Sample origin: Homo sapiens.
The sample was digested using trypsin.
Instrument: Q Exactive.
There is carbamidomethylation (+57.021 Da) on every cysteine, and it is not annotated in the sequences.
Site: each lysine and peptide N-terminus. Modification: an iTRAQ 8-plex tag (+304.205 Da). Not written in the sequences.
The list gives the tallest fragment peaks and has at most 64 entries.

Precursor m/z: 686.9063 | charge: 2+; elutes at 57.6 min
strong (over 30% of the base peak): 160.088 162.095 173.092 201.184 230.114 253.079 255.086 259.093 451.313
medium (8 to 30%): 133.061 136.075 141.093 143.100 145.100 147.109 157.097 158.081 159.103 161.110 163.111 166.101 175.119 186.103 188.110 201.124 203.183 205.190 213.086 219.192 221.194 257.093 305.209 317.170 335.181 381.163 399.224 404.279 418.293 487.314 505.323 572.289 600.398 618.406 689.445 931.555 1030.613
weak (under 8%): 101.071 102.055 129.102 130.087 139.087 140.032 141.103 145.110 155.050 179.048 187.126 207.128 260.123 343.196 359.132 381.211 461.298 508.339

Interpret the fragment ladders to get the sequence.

Precursor (2+) at m/z 686.9063: neutral mass 1371.798 Da.

y ions, from the C-terminus, starting at water plus a proton (19.018):
y1 133.061: +114.043 = N
y2 230.114: +97.053 = P
y3 343.196: +113.082 = L/I
Interval from the last y ion to the full peptide (MH+): 1029.61 = an unread stretch

Series: b; read from: N-terminus; start: a proton (1.007):
b1 404.279: +403.272 = V with the terminal +304.21
b2 505.323: +101.044 = T
b3 618.406: +113.083 = L/I
b4 689.445: +71.039 = A
b ion 931.555: +242.110 = perhaps E + L/I, or N + Q (order unknown)
b ion 1030.613: +99.058 = V
Last b ion to whole peptide (MH+, less water): 324.18 = an unread stretch

These singly charged ions give only part of the sequence: VTLA<gap 242.110>VLPN. Mass does not tell L from I, so L stands for either.

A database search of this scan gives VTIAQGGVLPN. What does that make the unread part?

The gap of 242.110 is QGG, calculated 242.102.
The peptide's calculated mass is 1371.803 Da.

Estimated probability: 99%
Annotation: 101.071 [imm(Q)] | 133.061 [y(1)] | 213.086 [y(2)-NH3] | 230.114 [y(2)] | 305.209 [tag ion] | 343.196 [y(3)] | 404.279 [b(1)] | 487.314 [b(2)-H2O] | 505.323 [b(2)] | 600.398 [b(3)-H2O] | 618.406 [b(3)] | 689.445 [b(4)] | 931.555 [b(7)] | 1030.613 [b(8)]